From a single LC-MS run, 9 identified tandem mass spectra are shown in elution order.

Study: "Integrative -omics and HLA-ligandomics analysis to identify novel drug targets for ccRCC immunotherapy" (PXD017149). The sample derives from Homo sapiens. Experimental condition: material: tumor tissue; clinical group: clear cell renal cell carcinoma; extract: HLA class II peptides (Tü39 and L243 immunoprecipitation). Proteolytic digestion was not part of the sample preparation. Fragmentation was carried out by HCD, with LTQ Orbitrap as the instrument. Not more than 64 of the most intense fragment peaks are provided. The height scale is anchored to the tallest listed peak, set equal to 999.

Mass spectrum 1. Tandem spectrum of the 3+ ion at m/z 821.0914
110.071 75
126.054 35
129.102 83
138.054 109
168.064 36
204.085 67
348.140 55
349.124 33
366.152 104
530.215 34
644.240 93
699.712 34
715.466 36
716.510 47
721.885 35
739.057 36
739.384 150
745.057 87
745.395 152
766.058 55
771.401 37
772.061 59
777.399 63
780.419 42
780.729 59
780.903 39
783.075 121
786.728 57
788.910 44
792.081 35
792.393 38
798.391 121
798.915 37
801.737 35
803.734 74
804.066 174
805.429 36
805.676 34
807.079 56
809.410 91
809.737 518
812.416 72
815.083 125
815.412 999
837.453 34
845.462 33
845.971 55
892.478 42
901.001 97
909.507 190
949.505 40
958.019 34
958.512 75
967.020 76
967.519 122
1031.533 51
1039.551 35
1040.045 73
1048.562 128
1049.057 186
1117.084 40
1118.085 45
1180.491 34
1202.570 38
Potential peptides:
#1 NNHYDKILAHSRIRGRDQGPN, 90%
Share of listed intensity explained: 54%; Bond coverage: 8 of 20; Species: Homo sapiens; Residues whose order the peaks leave open: L8-R16, D17-N21
Identified fragments: 110.071 is immonium H; 348.140 is b3-H2O; 349.124 is b3-NH3; 366.152 is b3; 530.215 is y5; 644.240 is b5; 745.057 is y19 3+; 745.395 is y19 3+ 13C; 780.419 is y14-NH3 2+; 783.075 is y20 3+; 788.910 is y14 2+; 815.083 is p-H2O 3+; 815.412 is p-NH3 3+; 845.462 is y15 2+; 845.971 is y15 2+ 13C; 901.001 is y16-NH3 2+; 909.507 is y16 2+; 958.019 is b16-NH3 2+; 958.512 is y17-NH3 2+; 967.020 is y17 2+; 967.519 is y17 2+ 13C; 1039.551 is y18-H2O 2+; 1040.045 is y18-NH3 2+; 1048.562 is y18 2+; 1049.057 is y18 2+ 13C; 1117.084 is y19 2+

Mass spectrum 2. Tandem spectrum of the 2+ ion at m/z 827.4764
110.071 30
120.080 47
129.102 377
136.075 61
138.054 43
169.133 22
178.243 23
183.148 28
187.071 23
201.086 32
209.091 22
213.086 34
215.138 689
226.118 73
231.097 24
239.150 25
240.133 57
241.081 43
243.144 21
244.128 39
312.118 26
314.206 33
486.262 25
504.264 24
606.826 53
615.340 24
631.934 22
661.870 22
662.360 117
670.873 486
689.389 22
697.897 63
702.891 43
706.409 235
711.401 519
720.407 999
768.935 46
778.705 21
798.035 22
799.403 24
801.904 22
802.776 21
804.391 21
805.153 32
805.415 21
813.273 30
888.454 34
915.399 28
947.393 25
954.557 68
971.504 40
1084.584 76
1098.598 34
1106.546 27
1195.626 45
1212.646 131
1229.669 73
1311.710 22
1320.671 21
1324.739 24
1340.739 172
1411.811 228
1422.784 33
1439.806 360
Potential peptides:
#1 KQIWRIEGSNKVPV, 90%
Share of listed intensity explained: 68%; Bond coverage: 6 of 13; Species: Homo sapiens; Residues whose order the peaks leave open: K1-E7, G8-S9
Identified fragments: 187.071 is internal EG; 215.138 is y2; 239.150 is b2-H2O; 240.133 is b2-NH3; 243.144 is internal NK; 314.206 is y3; 606.826 is b10 2+; 661.870 is b11-H2O 2+; 662.360 is b11-NH3 2+; 670.873 is b11 2+; 711.401 is b12-H2O 2+; 720.407 is b12 2+; 768.935 is b13 2+; 954.557 is b7; 1098.598 is b9; 1195.626 is b10-NH3; 1212.646 is b10; 1340.739 is b11; 1411.811 is a12; 1422.784 is b12-NH3; 1439.806 is b12

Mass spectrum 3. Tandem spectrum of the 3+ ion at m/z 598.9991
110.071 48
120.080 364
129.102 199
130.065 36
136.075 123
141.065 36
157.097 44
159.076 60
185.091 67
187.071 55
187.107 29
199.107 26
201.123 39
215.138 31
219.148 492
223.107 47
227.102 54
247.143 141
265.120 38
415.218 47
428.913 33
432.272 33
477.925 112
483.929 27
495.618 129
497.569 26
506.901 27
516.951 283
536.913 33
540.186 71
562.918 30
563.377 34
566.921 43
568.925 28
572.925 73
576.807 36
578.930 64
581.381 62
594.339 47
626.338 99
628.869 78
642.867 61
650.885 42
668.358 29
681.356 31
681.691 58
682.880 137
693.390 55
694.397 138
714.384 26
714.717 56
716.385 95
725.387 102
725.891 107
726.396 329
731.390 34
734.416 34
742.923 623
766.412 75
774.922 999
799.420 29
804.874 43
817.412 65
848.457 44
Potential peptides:
#1 VFPSIVGRPRHQGVM[Oxidation]V, 90%
Share of listed intensity explained: 65%; Bond coverage: 7 of 15; Residues whose order the peaks leave open: G7-V14, M15-V16
Identified fragments: 110.071 is immonium H; 120.080 is immonium F; 129.102 is internal VG-CO; 157.097 is internal VG; 185.091 is internal PS; 201.123 is y2-CH4SO; 219.148 is a2; 247.143 is b2; 265.120 is y2; 516.951 is y14 3+; 576.807 is y10 2+; 594.339 is y11-CH4SO 2+; 626.338 is y11 2+; 650.885 is y12-CH4SO 2+; 682.880 is y12 2+; 694.397 is y13-CH4SO 2+; 726.396 is y13 2+; 742.923 is y14-CH4SO 2+; 766.412 is y14-NH3 2+; 774.922 is y14 2+; 848.457 is y15 2+

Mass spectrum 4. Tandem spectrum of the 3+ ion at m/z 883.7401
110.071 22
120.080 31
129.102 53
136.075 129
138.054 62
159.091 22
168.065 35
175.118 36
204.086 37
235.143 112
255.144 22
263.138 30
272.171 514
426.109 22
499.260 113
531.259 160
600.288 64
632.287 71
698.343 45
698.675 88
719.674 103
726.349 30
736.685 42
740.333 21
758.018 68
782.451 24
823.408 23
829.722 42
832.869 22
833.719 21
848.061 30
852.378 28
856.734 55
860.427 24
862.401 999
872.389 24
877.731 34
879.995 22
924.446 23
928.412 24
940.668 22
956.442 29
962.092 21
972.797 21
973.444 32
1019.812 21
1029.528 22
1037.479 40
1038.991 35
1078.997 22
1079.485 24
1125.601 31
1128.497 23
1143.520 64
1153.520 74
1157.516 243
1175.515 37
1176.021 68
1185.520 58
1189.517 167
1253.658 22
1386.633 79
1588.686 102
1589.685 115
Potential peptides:
#1 YVDDTQFVRFDSDAASQRM[Oxidation]EPR, 90%
Share of listed intensity explained: 63%; Bond coverage: 7 of 21; Species: Homo sapiens; Residues whose order the peaks leave open: Y1-V2, T5-D11, S12-D13, A14-E20
Identified fragments: 120.080 is immonium F; 136.075 is immonium Y; 175.118 is y1; 235.143 is a2; 255.144 is y2-NH3; 263.138 is b2; 272.171 is y2; 499.260 is y9-CH4SO 2+; 531.259 is y9 2+; 600.288 is y11-CH4SO 2+; 632.287 is y11 2+; 758.018 is y19 3+; 832.869 is y14-NH3 2+; 862.401 is p-CH4SO 3+; 877.731 is p-H2O 3+; 1078.997 is y18 2+; 1185.520 is y20-NH3 2+; 1189.517 is b20 2+; 1386.633 is b11; 1588.686 is b13; 1589.685 is b13 13C

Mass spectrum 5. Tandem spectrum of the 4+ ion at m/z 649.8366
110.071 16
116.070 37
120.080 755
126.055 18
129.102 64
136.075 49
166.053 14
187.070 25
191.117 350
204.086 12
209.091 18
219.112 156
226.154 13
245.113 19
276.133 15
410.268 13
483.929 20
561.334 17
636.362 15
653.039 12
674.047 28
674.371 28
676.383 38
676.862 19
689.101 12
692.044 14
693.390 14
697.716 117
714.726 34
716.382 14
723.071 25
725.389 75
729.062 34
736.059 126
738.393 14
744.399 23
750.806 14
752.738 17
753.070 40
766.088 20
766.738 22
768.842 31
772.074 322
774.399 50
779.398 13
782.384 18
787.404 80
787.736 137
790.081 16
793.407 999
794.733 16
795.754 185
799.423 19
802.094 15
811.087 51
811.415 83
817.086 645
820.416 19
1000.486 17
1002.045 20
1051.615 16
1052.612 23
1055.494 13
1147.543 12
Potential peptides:
#1 FAGDDAPRAVFPSIVGRPRHQGVM[Oxidation], 90%
Share of listed intensity explained: 70%; Bond coverage: 10 of 23; Residues whose order the peaks leave open: A6-V10, S13-H20, Q21-V23
Identified fragments: 110.071 is immonium H; 120.080 is immonium F; 166.053 is y1; 187.070 is internal DA; 191.117 is a2; 219.112 is b2; 276.133 is b3; 483.929 is y13 3+; 676.862 is y12 2+; 693.390 is y13-CH4SO 2+; 697.716 is y19 3+; 716.382 is b20 3+; 725.389 is y13 2+; 736.059 is y20 3+; 774.399 is y21 3+; 793.407 is y22 3+; 811.087 is b23 3+; 811.415 is b23 3+ 13C; 817.086 is y23 3+; 1000.486 is b10; 1002.045 is y18-NH3 2+; 1147.543 is b11

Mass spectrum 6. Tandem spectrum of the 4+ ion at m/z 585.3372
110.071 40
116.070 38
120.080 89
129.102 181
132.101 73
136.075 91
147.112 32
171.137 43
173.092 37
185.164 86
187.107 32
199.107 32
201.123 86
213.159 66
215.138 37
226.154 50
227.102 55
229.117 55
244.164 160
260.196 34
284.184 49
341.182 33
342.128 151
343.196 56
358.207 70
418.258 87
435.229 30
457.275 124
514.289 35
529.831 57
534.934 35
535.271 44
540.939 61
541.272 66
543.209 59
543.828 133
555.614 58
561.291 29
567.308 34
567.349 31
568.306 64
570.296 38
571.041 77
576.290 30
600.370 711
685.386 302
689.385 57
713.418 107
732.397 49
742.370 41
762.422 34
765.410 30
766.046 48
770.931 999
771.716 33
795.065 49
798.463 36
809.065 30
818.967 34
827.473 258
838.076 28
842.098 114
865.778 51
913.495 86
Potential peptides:
#1 ARKIGARVYALPEDLVEVNPK, 90%
Share of listed intensity explained: 71%; Bond coverage: 9 of 20; Species: Homo sapiens; Residues whose order the peaks leave open: A1-A10, P12-E13, V16-E17
Identified fragments: 129.102 is y1-H2O; 136.075 is immonium Y; 147.112 is y1; 185.164 is internal LV-CO; 199.107 is internal PE-CO; 201.123 is internal DL-CO; 213.159 is internal LV; 226.154 is y2-H2O; 227.102 is internal PE; 229.117 is internal DL; 244.164 is y2; 341.182 is y3-NH3; 342.128 is internal PED; 343.196 is y6 2+; 358.207 is y3; 457.275 is y4; 514.289 is b14 3+; 543.828 is b10 2+; 561.291 is y10-H2O 2+; 568.306 is y5-H2O; 570.296 is y10 2+; 600.370 is b11 2+; 685.386 is y6; 713.418 is b13 2+; 762.422 is b14-NH3 2+; 770.931 is b14 2+; 798.463 is y7; 827.473 is b15 2+; 913.495 is y8

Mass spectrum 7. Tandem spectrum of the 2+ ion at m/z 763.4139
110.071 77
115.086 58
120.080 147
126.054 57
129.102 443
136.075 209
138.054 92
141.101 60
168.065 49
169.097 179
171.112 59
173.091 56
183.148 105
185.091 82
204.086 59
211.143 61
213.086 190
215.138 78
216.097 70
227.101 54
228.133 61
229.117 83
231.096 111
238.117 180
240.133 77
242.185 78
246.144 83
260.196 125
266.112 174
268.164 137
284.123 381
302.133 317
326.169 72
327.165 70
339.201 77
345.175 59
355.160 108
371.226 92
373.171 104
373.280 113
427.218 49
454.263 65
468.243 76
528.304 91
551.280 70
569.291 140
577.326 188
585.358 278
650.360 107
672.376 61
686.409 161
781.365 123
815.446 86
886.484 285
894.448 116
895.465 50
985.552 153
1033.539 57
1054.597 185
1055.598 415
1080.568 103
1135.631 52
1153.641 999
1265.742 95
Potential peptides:
#1 ETAAPAVAETPDIKL, 90%
Share of listed intensity explained: 57%; Bond coverage: 10 of 14; Species: Homo sapiens; Residues whose order the peaks leave open: E1-T2, P5-A6, P11-D12, K14-L15
Identified fragments: 141.101 is internal AP-CO; 169.097 is internal AP; 171.112 is internal AV; 173.091 is internal TA; 213.086 is b2-H2O; 229.117 is internal DI; 231.096 is b2; 240.133 is internal AAP; 242.185 is y2-H2O; 260.196 is y2; 268.164 is internal PAV; 284.123 is b3-H2O; 302.133 is b3; 326.169 is internal PDI; 339.201 is internal APAV; 345.175 is a4; 355.160 is b4-H2O; 373.171 is b4; 373.280 is y3; 427.218 is internal TPDI; 454.263 is internal PDIK; 468.243 is internal PAVAE; 569.291 is internal PAVAET; 577.326 is y11 2+; 585.358 is y5; 686.409 is y6; 815.446 is y7; 886.484 is y8; 985.552 is y9; 1135.631 is y11-H2O; 1153.641 is y11

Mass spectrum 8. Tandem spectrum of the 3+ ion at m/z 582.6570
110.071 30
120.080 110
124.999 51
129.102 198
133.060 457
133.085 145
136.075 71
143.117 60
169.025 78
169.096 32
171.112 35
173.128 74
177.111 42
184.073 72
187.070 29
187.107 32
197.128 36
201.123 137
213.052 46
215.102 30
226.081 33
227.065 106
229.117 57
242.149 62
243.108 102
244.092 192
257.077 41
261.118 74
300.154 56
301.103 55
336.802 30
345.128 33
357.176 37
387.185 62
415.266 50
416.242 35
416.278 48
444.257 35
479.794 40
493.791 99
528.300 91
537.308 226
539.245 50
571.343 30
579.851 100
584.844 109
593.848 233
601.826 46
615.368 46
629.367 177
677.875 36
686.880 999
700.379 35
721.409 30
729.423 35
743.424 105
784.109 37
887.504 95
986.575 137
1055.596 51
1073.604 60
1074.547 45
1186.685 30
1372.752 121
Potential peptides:
#1 GLKGRVFEVSLADLQN, 99%
Share of listed intensity explained: 71%; Bond coverage: 9 of 15; Species: Homo sapiens; Residues whose order the peaks leave open: G1-L2, K3-E8
Identified fragments: 120.080 is immonium F; 133.060 is y1; 143.117 is a2; 169.096 is internal VS-H2O; 171.112 is b2; 173.128 is internal SL-CO; 187.070 is internal AD; 187.107 is internal VS; 201.123 is internal SL; 229.117 is internal EV; 242.149 is internal LQ; 243.108 is y2-H2O; 244.092 is y2-NH3; 261.118 is y2; 300.154 is internal LAD; 357.176 is y3-NH3; 387.185 is internal SLAD; 444.257 is b8 2+; 493.791 is b9 2+; 528.300 is b10-H2O 2+; 537.308 is b10 2+; 584.844 is b11-H2O 2+; 593.848 is b11 2+; 629.367 is b12 2+; 677.875 is b13-H2O 2+; 686.880 is b13 2+; 743.424 is b14 2+; 887.504 is b8; 986.575 is b9; 1055.596 is b10-H2O; 1073.604 is b10; 1186.685 is b11; 1372.752 is b13

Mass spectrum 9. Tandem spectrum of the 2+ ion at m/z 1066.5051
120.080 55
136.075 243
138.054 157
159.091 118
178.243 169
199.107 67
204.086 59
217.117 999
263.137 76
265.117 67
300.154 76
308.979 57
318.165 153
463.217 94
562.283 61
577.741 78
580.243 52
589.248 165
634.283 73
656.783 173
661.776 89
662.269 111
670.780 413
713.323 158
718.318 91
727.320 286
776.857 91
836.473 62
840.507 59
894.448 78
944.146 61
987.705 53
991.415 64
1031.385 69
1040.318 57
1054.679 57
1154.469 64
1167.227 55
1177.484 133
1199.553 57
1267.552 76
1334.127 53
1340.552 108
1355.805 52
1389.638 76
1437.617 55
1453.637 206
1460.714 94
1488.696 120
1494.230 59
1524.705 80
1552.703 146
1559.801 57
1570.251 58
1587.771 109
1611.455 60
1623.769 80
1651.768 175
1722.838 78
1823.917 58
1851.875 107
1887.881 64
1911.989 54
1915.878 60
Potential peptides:
#1 WDNEM[Oxidation]RVTEYLVVYTPT, 90%
Share of listed intensity explained: 66%; Bond coverage: 7 of 16; Species: Homo sapiens; Residues whose order the peaks leave open: W1-E9, P16-T17
Identified fragments: 136.075 is immonium Y; 159.091 is immonium W; 199.107 is y2-H2O; 217.117 is y2; 263.137 is internal VY; 265.117 is internal YT; 300.154 is y3-H2O; 318.165 is y3; 463.217 is y4-H2O; 562.283 is y5-H2O; 580.243 is b9-H2O 2+; 589.248 is b9 2+; 661.776 is b10-H2O 2+; 662.269 is b10-NH3 2+; 670.780 is b10 2+; 718.318 is b11-H2O 2+; 727.320 is b11 2+; 776.857 is b12 2+; 1177.484 is b9; 1340.552 is b10; 1389.638 is b11-CH4SO; 1453.637 is b11; 1488.696 is b12-CH4SO; 1524.705 is a12; 1552.703 is b12; 1587.771 is b13-CH4SO; 1623.769 is a13; 1651.768 is b13; 1851.875 is b15-CH4SO; 1887.881 is a15; 1915.878 is b15